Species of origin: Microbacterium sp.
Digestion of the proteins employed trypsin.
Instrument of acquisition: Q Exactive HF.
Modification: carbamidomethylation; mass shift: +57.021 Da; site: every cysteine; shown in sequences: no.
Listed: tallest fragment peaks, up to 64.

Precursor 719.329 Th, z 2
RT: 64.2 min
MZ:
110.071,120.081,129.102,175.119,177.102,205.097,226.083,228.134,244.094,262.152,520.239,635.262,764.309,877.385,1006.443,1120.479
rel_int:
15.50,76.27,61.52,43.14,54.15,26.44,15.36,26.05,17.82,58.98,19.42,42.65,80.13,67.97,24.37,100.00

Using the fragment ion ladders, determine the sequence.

The precursor's neutral mass is 1436.643 Da, given m/z 719.329 and charge 2+.

y-ion ladder, read starting at the C-terminus, from H2O plus a proton (19.018):
y1 175.119: +156.101 = R
y2 262.152: +87.033 = S
y4 520.239: +258.087 = a mass that would fit E + E
y5 635.262: +115.023 = D
y6 764.309: +129.047 = E
y7 877.385: +113.076 = L/I
y8 1006.443: +129.058 = E
y9 1120.479: +114.036 = N
Final y -> MH+: 317.17 = an unassigned stretch

These singly charged ions give only part of the sequence: {317.17}NELED{258.087}SR. I and L are not distinguished.

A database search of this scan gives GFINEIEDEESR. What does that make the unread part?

317.17 = GFI (calculated 317.174)
258.087 = EE (calculated 258.085)
Calculated mass 1436.642 Da; observed 1436.643 Da.

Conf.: 99%
Peaks accounted for:
  175.119 y1 +R
  262.152 y2 +S
  520.239 y4 +EE
  635.262 y5 +D
  764.309 y6 +E
  877.385 y7 +I
  1006.443 y8 +E
  1120.479 y9 +N
  205.097 b2 +GF
  177.102 a2
  226.083 internal-NE-H2O
  228.134 internal-IN
  244.094 internal-NE
  120.081 imm(F)